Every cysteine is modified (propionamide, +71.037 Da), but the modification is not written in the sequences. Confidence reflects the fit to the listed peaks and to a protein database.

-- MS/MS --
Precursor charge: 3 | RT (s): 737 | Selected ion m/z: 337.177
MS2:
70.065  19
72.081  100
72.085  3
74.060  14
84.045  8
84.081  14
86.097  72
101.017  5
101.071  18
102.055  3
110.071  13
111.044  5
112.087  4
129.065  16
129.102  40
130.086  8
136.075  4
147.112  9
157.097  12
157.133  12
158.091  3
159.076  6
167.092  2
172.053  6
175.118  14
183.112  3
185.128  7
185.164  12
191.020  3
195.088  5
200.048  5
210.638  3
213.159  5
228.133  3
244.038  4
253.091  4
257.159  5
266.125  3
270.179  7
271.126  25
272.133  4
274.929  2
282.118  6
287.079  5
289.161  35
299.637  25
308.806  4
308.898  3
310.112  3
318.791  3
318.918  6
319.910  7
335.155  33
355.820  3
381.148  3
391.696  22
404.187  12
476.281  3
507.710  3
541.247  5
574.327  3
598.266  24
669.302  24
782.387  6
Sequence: AGVLAGHDNR
Match probability: 99%
Modifications: none | Matched intensity: 77% | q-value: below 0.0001 | Observed mass: 1008.509 Da
Fragment ions: V immonium at 72.081 | L/I immonium at 86.097 | internal GV-CO at 129.102 | y2 at 289.161 | y6++ at 335.155 | y5++ at 299.637 | y4++ at 271.126 | y6 at 669.302 | y5 at 598.266 | y7++ at 391.696 | a2 at 101.071 | b2 at 129.065 | y1 at 175.118 | H immonium at 110.071 | internal LA-CO at 157.133 | internal VL-CO at 185.164 | internal GV at 157.097 | y3 at 404.187 | internal LA at 185.128 | internal GVL at 270.179 | y7 at 782.387 | internal GH at 195.088 | y4 at 541.247 | internal VL at 213.159 | y2-NH3 at 272.133 | R-NH3 immonium at 112.087 | internal HD at 253.091 | internal AGHD at 381.148 | b3 at 228.133 | y1-NH3 at 158.091 | internal GHD at 310.112 | internal AGH at 266.125 | internal GH-CO at 167.092

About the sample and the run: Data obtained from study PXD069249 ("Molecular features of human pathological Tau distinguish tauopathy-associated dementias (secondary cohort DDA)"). Sample from Homo sapiens. Experimental condition: material: brain tissue, Brodmann area 39; extract: sarkosyl-insoluble fraction; clinical group: corticobasal degeneration. Enzymatic digestion was performed using trypsin. These are HCD spectra acquired on Q Exactive HF.